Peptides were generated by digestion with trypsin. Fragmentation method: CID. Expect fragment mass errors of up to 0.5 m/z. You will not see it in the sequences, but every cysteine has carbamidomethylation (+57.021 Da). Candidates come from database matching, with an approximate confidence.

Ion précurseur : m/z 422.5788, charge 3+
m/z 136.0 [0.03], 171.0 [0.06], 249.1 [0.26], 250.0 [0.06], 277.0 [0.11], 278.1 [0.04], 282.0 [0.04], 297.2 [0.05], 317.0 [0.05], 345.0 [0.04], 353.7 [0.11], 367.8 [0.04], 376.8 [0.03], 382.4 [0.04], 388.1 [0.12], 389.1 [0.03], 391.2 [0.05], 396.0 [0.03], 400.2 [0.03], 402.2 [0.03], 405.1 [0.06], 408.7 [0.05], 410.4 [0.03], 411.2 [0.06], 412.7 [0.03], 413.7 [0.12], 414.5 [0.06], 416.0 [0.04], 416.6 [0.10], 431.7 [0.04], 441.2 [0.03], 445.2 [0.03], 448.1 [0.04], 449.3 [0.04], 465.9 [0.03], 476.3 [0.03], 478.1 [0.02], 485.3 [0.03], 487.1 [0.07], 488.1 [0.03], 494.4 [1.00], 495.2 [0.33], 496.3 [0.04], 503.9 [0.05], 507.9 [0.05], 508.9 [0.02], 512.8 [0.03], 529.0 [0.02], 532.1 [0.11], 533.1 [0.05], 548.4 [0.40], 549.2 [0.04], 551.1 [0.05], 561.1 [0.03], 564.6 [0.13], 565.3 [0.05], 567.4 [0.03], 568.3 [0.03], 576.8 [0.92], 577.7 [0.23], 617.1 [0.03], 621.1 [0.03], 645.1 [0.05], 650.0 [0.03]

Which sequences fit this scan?
#1 LGAEHLLSGLAGK	near certain

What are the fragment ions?
171.0: b2 | 388.1: y4 | 389.1: y4 13C | 416.6: precursor-H2O^3 | 445.2: y5 | 532.1: y6 | 533.1: y6 13C | 548.4: y11^2 | 576.8: y12^2 | 621.1: b6

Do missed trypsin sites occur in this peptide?
Missed sites: 0.